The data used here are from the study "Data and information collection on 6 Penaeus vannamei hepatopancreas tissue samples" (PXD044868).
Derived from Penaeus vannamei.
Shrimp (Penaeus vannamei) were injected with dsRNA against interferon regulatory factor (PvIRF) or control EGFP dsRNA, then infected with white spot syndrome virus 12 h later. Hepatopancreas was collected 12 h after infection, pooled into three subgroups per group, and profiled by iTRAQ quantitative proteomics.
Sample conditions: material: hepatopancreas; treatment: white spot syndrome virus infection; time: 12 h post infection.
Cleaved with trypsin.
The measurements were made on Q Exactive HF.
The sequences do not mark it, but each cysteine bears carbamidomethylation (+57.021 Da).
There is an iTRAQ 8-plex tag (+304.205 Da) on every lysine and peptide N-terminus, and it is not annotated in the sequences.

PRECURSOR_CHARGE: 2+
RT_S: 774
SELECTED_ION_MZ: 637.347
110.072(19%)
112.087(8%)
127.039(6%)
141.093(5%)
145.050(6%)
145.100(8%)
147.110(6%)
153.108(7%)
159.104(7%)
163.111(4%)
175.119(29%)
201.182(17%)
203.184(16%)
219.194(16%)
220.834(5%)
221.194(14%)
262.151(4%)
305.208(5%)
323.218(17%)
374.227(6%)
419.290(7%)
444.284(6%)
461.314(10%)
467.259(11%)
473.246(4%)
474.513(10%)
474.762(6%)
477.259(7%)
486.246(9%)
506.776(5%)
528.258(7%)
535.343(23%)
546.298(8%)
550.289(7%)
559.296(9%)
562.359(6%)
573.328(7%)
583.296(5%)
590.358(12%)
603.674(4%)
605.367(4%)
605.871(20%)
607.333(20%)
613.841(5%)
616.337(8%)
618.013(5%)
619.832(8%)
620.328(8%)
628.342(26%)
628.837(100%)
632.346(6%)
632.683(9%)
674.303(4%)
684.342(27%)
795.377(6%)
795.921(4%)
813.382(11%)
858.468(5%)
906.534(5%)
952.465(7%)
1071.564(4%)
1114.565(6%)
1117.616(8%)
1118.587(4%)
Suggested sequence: REPGGGPGSR (0.99)
PTMs: only the fixed ones; Elemental formula: C45[13C]7H88N19[15N]O17; Theoretical neutral mass: 1272.6842 Da; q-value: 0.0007; Taxon: Penaeus vannamei; Residues the ladder does not order: P3-G5, P7-G8
Annotated peaks:
- y1, 175.119
- y2, 262.151
- y5, 473.246
- y8, 684.342
- y9, 813.382
- b1, 461.314
- b2, 590.358
- b6, 858.468
- b8^2, 506.776
- b9^2, 550.289
- y9-18, 795.377
- b2-17, 573.328
- a2, 562.359
- precursor-18^2, 628.342
- precursor-17^2, 628.837
- imm. R-17, 112.087